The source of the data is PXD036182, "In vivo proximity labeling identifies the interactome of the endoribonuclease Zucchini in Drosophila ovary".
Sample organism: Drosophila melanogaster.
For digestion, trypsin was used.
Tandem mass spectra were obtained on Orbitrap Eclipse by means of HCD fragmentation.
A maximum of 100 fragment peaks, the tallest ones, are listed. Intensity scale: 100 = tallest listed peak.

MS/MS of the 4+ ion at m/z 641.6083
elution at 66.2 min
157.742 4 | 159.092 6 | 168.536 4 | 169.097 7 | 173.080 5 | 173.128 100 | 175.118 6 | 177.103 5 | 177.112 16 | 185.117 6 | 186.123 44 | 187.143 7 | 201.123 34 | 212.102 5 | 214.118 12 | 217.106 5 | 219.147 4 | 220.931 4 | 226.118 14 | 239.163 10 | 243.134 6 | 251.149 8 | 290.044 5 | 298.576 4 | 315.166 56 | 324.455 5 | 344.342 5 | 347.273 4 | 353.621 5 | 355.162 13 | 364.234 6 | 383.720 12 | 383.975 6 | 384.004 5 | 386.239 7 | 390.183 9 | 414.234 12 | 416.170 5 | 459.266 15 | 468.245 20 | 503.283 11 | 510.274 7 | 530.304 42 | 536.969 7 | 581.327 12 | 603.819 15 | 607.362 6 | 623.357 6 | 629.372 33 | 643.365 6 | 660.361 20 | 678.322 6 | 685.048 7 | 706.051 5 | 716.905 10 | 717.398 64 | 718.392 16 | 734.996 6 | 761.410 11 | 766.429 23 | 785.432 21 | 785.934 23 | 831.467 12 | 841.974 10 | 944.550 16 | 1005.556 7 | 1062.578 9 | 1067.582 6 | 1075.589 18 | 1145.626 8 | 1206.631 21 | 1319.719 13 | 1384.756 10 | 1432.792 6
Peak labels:
- 175.118: y1 +R
- 459.266: y5
- 530.304: y6 +A
- 629.372: y7 +V
- 766.429: y8 +H
- 383.720: y8^2
- 1005.556: y11 +PAA
- 503.283: y11^2
- 1062.578: y12 +G
- 1206.631: y14 +GS
- 603.819: y14^2
- 1319.719: y15 +I
- 660.361: y15^2
- 1432.792: y16 +L
- 716.905: y16^2
- 785.432: y17^2 +H
- 841.974: y18^2 +I
- 685.048: y21^3 +QEI
- 1075.589: y22^2 +P
- 717.398: y22^3
- 201.123: b2 +TV
- 315.166: b3 +N
- 414.234: b4 +V
- 173.128: a2
- 386.239: a4
- 169.097: int PA
- 186.123: int VN-CO
- 214.118: int VN
- 226.118: int PQ
- 243.134: int EI
- 251.149: int IH
- 355.162: int PQE
- 364.234: int IIH
- 468.245: int PQEI
- 581.327: int PQEII
- 718.392: int PQEIIH
- 785.934: y17^2+i
Possible sequences:
1. TVNVPQEIIHLIGSGPAAHVAGVAGR (confidence 0.99)
Modified residues: none
Monoisotopic mass: 2562.4031 Da
Neutral mass: 2562.404 Da
Cleavage: one end was not made by the enzyme